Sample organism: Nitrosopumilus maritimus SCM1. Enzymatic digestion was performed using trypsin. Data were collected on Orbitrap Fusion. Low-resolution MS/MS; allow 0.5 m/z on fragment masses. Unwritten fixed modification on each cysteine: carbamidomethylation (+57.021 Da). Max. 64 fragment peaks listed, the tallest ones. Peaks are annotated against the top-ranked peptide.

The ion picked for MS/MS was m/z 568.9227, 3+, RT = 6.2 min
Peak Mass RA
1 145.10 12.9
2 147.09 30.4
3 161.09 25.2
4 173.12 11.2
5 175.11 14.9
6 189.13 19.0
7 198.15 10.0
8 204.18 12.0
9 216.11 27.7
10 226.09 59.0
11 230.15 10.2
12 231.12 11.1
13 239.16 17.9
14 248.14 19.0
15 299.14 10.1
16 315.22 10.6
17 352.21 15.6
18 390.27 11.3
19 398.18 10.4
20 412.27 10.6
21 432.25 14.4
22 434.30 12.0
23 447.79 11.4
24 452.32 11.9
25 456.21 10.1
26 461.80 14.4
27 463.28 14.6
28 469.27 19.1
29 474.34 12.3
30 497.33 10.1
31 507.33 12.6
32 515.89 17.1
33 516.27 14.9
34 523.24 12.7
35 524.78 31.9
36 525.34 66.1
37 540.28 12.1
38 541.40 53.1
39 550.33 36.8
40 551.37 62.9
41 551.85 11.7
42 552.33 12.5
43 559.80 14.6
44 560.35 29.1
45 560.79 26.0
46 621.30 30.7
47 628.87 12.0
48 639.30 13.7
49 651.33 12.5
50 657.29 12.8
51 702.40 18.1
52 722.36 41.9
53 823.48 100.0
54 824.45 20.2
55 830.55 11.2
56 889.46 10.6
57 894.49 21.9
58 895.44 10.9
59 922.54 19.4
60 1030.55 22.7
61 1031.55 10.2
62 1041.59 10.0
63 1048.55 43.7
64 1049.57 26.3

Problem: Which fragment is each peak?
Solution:
ion	m/z
y1+ +K	147.09
y2+ +G	204.18
y5+ +SGD	463.28
y6+ +S	550.33
y7+ +A	621.30
y8+ +T	722.36
y9+ +T	823.48
y9++	412.27
y11+ +PQ	1048.55
y11++	524.78
b2+ +GM	189.13
b5+ +GDA	432.25
b7+ +PQ	657.29
b7-H2O+	639.30
a2+	161.09
y11+ iso1	1049.57

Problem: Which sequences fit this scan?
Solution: GMGDAPQPQTTASSGDGK
Assignment confidence: 99%
Alternative assignments: -

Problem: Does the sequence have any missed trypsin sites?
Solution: No missed cleavages.

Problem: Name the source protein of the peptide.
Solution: Trans-sialidase (Nmar_0559, A9A242), residues 242 to 259.

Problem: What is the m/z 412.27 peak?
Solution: The ion observed at m/z 412.27 is y9++. It represents the last 9 residues (TTASSGDGK), charge 2+.